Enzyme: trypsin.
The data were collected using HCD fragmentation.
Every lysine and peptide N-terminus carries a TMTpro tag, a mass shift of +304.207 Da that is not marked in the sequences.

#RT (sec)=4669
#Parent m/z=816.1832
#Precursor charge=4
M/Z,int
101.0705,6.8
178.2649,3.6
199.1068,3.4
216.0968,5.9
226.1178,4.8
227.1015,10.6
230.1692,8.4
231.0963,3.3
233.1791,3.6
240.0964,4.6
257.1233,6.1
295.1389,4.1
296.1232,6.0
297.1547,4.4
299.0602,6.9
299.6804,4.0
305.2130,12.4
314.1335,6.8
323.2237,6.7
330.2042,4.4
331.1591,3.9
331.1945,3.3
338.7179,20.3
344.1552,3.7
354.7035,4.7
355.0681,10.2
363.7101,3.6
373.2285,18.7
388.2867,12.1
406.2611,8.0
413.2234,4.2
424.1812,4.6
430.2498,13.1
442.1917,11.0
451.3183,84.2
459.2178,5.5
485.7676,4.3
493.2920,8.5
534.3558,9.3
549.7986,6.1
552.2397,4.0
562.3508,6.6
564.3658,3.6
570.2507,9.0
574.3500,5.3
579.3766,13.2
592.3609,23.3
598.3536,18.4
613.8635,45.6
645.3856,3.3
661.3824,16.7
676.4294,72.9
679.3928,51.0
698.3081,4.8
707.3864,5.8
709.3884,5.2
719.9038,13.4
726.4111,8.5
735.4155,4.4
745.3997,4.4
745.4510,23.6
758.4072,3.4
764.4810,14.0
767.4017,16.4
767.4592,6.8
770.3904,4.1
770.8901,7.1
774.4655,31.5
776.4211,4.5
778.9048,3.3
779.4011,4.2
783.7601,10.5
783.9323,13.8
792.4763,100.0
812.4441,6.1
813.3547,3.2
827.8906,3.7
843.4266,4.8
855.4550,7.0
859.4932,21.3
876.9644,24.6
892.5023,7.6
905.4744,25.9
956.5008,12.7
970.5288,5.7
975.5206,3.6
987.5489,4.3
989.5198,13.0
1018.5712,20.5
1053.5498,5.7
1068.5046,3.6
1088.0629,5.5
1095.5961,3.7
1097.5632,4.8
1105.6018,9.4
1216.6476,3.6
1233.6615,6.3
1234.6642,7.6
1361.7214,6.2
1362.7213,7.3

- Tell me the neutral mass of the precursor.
  Evaluating 4 × (m/z − 1.00728) gives 3260.704 Da.

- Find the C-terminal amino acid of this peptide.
  Residue: lysine (K).

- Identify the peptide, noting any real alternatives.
  SSEVSKPDGAGEGPAQSLTEQM(+15.99)K (prob. 0.99)

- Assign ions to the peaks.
  Q immonium at 101.0705 | int(GPA) at 226.1178 | int(PAQ) at 297.1547 | y2 2+ at 299.6804 | tag ion at 305.2130 | y3 2+ at 363.7101 | y1 at 451.3183 | y2-CH4SO at 534.3558 | y2 at 598.3536 | b6 2+ at 613.8635 | int(KPD) at 645.3856 | a4 at 679.3928 | b4 at 707.3864 | y3-NH3 at 709.3884 | b8 2+ at 719.9038 | y3 at 726.4111 | b10 2+ at 783.9323 | b11 2+ at 812.4441 | y4 at 855.4550 | b12 2+ at 876.9644 | y5-CH4SO at 892.5023 | b13 2+ at 905.4744 | y5 at 956.5008 | b15 2+ at 989.5198 | b16 2+ at 1053.5498 | b17-H2O 2+ at 1088.0629

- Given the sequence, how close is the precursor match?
  The calculated value is m/z 816.1827, and the resulting error is +0.6 ppm.